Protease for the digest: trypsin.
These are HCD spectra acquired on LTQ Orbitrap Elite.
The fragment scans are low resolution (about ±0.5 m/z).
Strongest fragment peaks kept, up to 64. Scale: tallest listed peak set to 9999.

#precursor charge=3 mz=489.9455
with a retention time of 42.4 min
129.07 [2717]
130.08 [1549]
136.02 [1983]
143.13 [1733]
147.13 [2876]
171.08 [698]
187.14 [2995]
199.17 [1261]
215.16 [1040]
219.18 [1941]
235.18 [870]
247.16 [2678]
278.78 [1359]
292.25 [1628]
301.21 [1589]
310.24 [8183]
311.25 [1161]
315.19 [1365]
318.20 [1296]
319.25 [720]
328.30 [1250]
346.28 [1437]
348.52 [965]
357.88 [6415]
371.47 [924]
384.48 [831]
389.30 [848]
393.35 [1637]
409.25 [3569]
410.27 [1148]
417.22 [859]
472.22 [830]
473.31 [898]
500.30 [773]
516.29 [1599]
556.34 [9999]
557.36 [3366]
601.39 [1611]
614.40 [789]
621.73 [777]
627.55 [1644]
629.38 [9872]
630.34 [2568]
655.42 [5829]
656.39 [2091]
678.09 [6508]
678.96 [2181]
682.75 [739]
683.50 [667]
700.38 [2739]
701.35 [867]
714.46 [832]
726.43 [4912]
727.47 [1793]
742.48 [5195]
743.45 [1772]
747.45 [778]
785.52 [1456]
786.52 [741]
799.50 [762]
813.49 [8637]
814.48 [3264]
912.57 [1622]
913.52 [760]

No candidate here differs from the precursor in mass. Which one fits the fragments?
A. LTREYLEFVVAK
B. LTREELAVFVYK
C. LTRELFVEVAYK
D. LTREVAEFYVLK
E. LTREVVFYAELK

Option B. Totals of matched b and y ions: 7 for A, 18 for B, 7 for C, 8 for D and 7 for E.

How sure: 99%
Peak annotations:
556.34  y4
629.38  b5
813.49  b7
310.24  y2
678.09  y11(2+)
655.42  y5
742.48  b6
726.43  y6
409.25  y3
557.36  y4+i
814.48  b7+i
187.14  a2
147.13  y1
630.34  b5+i
656.39  y5+i
136.02  immonium Y
727.47  y6+i
743.45  b6+i
627.55  y10(2+)
292.25  y2-H2O
912.57  b8
601.39  a5
315.19  b5(2+)
278.78  y4(2+)
328.30  y5(2+)
410.27  y3+i
215.16  b2
500.30  b4
913.52  b8+i